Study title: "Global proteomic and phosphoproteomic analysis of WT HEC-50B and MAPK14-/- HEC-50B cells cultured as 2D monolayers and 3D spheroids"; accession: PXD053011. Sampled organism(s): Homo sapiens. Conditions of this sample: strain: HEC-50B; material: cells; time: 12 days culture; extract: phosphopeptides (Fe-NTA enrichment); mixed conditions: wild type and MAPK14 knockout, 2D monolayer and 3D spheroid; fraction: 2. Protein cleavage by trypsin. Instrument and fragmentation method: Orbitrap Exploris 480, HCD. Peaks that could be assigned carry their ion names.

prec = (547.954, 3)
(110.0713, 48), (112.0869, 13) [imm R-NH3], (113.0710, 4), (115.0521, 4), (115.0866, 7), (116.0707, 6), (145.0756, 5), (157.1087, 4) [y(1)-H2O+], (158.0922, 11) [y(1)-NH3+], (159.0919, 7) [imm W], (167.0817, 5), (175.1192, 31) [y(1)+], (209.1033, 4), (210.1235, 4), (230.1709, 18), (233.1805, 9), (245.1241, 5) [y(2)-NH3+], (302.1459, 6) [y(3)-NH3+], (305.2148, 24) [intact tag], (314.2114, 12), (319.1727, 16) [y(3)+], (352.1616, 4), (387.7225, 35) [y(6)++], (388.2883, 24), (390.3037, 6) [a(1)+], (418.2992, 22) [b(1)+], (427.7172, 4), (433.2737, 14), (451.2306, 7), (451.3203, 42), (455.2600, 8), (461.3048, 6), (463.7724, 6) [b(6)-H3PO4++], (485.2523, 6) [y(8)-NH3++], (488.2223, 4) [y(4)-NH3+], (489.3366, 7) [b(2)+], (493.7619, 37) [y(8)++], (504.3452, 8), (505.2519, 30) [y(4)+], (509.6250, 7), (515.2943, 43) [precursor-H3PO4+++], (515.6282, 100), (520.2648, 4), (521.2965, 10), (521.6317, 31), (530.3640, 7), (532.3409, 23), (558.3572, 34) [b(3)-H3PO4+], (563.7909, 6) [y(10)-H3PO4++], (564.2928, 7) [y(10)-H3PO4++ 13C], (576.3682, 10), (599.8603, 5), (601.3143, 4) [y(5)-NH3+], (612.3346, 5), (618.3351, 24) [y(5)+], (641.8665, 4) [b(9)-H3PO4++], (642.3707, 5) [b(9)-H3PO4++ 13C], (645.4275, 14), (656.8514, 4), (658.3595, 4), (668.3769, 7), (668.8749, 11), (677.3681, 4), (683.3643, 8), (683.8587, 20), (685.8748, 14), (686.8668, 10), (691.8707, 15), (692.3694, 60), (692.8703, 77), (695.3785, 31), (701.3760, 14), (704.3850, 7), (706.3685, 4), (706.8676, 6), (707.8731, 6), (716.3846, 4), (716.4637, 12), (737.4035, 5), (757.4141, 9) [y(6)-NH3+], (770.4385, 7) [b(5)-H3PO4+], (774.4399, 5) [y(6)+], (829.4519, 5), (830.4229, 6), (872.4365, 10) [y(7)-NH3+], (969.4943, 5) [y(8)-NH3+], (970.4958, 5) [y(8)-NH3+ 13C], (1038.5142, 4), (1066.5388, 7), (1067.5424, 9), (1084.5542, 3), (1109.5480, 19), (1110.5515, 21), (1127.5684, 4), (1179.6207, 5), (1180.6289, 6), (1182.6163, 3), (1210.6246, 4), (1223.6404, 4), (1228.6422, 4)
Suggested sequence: [TMTpro]-LAS[Phospho]PDRLWGSR
Assignment confidence: confident
Modifications: a TMTpro tag on the N-terminus and phosphorylation on S3
Chemical formula: C63[13C]7H114N19[15N]2O22P
Theoretical neutral mass: 1640.8360 Da
Matched intensity: 33%
Cleavages seen: 8 of 10
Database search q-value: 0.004
Protein's organism: Homo sapiens
Specificity: one end was not made by the enzyme